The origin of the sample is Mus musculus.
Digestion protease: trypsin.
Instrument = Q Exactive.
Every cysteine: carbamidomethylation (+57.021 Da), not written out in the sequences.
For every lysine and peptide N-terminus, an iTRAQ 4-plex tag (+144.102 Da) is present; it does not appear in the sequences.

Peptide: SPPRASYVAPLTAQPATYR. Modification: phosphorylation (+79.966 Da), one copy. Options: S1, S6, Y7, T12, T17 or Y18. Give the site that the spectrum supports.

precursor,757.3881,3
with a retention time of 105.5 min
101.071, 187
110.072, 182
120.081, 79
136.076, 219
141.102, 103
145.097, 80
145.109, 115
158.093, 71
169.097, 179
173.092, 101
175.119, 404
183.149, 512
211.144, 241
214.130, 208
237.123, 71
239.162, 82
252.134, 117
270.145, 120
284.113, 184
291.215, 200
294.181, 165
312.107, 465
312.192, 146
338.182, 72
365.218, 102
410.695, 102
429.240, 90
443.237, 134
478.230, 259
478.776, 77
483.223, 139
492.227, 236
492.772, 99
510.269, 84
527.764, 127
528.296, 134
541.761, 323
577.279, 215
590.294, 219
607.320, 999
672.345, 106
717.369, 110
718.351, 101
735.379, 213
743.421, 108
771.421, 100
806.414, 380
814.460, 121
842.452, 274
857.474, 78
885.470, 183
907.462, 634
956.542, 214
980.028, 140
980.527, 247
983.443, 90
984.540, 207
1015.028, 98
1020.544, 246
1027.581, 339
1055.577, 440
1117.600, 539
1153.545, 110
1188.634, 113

It sits on S1: S(+79.97)PPRASYVAPLTAQPATYR. The ion evidence from b1 at 312.107 and y18++ at 980.028 matches a modified S1 and not a modification on S6. ion(s): b1 at 312.107, b6++ at 410.695 and y18++ at 980.028 | fits: S1 | does not fit: Y7. The ions b1 at 312.107, y9 at 1020.544 and y10 at 1117.600 fit S1 and not T12.

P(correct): 99%
Peak annotations:
- 175.12: y1
- 338.18: y2
- 510.27: y4
- 607.32: y5
- 735.38: y6
- 806.41: y7
- 907.46: y8
- 1020.54: y9
- 1117.60: y10
- 1188.63: y11
- 980.03: y18++
- 312.11: b1
- 410.70: b6++
- 983.44: b7
- 492.23: b7++
- 541.76: b8++
- 1153.55: b9
- 577.28: b9++
- 158.09: y1-NH3
- 590.29: y5-NH3
- 717.37: y6-H2O
- 718.35: y6-NH3
- 885.47: b7-H3PO4
- 443.24: b7-H3PO4++
- 483.22: b7-H2O++
- 984.54: b8-H3PO4
- 492.77: b8-H3PO4++
- 1055.58: b9-H3PO4
- 528.30: b9-H3PO4++
- 284.11: a1
- 141.10: int AP-CO
- 145.10: int TA-CO
- 169.10: int AP
- 173.09: int TA
- 183.15: int PL-CO
- 211.14: int PL
- 252.13: int PAT-H2O
- 270.15: int PAT
- 294.18: int PLT-H2O
- 312.19: int PLT
- 672.35: int PPRASY
- 101.07: Q immonium
- 136.08: Y immonium
- 145.11: tag ion
- 980.53: y18++ 13C